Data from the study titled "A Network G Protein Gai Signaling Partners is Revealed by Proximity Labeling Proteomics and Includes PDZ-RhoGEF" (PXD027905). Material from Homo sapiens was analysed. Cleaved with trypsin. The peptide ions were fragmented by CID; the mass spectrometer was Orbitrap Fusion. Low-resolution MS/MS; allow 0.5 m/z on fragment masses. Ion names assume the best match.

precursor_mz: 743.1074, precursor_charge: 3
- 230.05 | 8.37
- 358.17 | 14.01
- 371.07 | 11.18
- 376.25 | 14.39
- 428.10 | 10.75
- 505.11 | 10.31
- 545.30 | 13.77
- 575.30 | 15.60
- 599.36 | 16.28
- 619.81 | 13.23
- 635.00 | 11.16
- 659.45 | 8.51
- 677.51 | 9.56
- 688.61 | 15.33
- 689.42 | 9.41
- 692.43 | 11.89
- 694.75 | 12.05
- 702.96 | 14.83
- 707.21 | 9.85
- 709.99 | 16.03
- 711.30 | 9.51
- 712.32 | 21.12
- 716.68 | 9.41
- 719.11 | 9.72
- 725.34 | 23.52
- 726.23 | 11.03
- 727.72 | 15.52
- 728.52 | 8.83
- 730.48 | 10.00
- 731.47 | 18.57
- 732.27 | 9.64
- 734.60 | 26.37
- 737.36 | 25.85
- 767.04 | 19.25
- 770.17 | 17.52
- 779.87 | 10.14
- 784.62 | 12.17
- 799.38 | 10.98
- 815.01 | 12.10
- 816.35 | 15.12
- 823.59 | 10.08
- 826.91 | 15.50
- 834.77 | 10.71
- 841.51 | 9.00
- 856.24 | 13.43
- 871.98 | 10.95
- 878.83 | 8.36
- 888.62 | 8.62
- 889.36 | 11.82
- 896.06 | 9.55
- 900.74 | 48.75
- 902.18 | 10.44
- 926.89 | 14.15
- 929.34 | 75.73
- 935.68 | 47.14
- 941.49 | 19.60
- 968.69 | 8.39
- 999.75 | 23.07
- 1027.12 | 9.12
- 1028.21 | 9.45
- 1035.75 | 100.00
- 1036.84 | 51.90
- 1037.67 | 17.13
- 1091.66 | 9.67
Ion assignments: y6-H2O 929.34, y13(2+) 935.68, p-H2O(3+) 737.36, b4 712.32, b3 599.36, y3 575.30, b11(2+) 826.91, y4 688.61, y5 816.35, y1 376.25, b1 358.17, y11(2+) 815.01, b6 968.69
Possible peptides:
  (+229.16)-QLQLQQQR(+28.03)MQLAQK(+229.16) | probable, 85%
Formula: C91[13C]8H173N27[15N]2O26S
Calculated mass: 2226.3036 Da
Error: -1.5 ppm
Protein: Histone-lysine N-methyltransferase 2D (KMT2D, O14686)
Residues: 3720-3733
Residues whose order the peaks leave open: L2-Q3, Q7-M9, A12-Q13